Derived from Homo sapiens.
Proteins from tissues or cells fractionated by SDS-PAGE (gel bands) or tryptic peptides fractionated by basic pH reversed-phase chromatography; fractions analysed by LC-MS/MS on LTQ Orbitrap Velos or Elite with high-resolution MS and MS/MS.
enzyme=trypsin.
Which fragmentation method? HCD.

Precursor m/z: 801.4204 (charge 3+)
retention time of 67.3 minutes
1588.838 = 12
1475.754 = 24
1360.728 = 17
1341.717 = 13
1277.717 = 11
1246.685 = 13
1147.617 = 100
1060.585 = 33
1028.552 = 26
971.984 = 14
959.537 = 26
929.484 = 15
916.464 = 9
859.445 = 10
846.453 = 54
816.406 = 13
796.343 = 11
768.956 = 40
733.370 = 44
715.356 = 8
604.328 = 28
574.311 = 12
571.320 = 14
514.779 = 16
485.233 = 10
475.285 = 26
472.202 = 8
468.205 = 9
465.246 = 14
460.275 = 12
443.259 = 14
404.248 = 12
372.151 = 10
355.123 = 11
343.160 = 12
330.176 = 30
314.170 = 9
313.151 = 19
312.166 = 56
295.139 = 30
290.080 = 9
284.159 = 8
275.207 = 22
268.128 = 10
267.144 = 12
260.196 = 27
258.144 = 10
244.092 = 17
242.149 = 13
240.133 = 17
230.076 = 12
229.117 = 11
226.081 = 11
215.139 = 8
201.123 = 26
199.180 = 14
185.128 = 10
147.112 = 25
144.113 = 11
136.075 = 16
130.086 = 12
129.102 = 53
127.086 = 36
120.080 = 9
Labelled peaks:
147.112  y(1)
275.207  y(2)
404.248  y(3)
475.285  y(4)
604.328  y(5)
733.370  y(6)
846.453  y(7)
959.537  y(8)
1060.585  y(9)
1147.617  y(10)
574.311  y(10)++
1246.685  y(11)
1360.728  y(12)
1475.754  y(13)
1588.838  y(14)
859.445  y(15)++
916.464  y(16)++
330.176  b(3)
443.259  b(4)
571.320  b(5)
129.102  y(1)-H2O
130.086  y(1)-NH3
715.356  y(6)-H2O
971.984  y(17)-NH3++
312.166  b(3)-H2O
313.151  b(3)-NH3
201.123  internal LD-CO
215.139  internal TL
226.081  internal NE-H2O
229.117  internal LD
230.076  internal DN
240.133  internal EK-H2O
242.149  internal LQ
244.092  internal NE
258.144  internal EK
343.160  internal LDN
372.151  internal QNE
472.202  internal NELD
485.233  internal LQNE
Putative peptide: [Carbamyl]-ASKLQNELDNVSTLLEEAEKK
Conf.: 0.99
Not ruled out: none close
Calculated mass: 2401.2336 Da | Precursor mass error: +2.4 ppm | Bonds covered: 18 of 20 | From protein: Myosin-10 (MYH10, P35580) | Location: 1282-1302 | Observed mass: 2401.239 Da | Stretches of unproven order: A1-K3